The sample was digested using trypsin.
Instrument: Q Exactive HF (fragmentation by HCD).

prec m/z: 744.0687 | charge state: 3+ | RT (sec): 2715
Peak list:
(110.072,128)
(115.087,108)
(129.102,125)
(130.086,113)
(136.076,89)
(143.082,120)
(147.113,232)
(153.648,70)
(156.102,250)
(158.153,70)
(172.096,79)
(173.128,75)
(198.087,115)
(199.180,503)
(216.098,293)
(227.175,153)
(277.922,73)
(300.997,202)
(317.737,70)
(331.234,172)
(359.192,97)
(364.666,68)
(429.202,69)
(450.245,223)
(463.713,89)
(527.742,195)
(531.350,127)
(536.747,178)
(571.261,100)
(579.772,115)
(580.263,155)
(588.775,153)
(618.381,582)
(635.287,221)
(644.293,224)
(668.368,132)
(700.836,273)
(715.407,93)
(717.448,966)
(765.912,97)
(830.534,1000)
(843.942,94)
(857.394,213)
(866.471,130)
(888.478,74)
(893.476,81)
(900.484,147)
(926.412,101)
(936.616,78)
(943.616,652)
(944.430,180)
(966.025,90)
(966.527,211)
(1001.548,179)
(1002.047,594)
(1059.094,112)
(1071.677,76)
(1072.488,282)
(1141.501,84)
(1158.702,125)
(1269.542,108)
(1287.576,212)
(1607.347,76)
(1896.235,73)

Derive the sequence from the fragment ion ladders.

The neutral mass calculated from the precursor m/z 744.0687 and charge 3+ is 2229.184 Da.

The y series is read from the C-terminus and starts from water plus a proton (19.018):
y1 147.113: +128.095 = K
y3 331.234: +184.121 = possibly A + L/I
y? 531.350: +200.116 = possibly L/I + S, or T + V
y? 618.381: +87.031 = S
y? 717.448: +99.067 = V
y? 830.534: +113.086 = L/I
y? 943.616: +113.082 = L/I
y? 1071.677: +128.061 = Q
y? 1158.702: +87.025 = S
Remainder from the last y ion to MH+: 1071.49 = unidentified residues

In the b series, reading runs from the N-terminus and begins at a proton (1.007):
b2 143.082: +142.075 = a gap consistent with A + A
b? 450.245: +307.163 = unidentified residues
b? 857.394: +407.149 = unidentified residues
b? 944.430: +87.036 = S
b? 1072.488: +128.058 = Q
b? 1287.576: +215.088 = possibly N + T, or Q + S

Reading, N- to C-terminus: <142.075><307.163><407.149>SQSQLLVS<200.116><184.121>K (unresolved stretches are given as masses). I and L are not distinguished.

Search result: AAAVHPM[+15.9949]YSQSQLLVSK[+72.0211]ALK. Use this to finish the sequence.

142.075: AA, 142.074 by calculation
307.163: AVH, 307.164 by calculation
407.149: PM[+15.9949]Y, 407.151 by calculation
200.116: K[+72.0211], 200.116 by calculation
184.121: AL, 184.121 by calculation
The whole peptide comes to 2229.183 Da, against 2229.184 measured.

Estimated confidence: probable, 90%
Peak identities:
830.534 y7
717.448 y6
943.616 y8
618.381 y5
199.180 int. LL-CO
216.098 int. SQ
1072.488 b10
700.836 b13++
147.113 y1
644.293 b12++
450.245 b5
635.287 b12-H2O++
857.394 b8
1287.576 b12
527.742 b10-H2O++
944.430 b9
536.747 b10++
331.234 y3
580.263 b11++
227.175 int. LL
110.072 immonium H
531.350 y4
1158.702 y10
129.102 y1-H2O
143.082 b2
198.087 int. SQ-H2O
130.086 y1-NH3
115.087 a2
926.412 b9-H2O
571.261 b11-H2O++
359.192 int. SK[+72.0211]A
463.713 b9-H2O++
136.076 immonium Y
1141.501 b11-H2O
1071.677 y9
429.202 b8++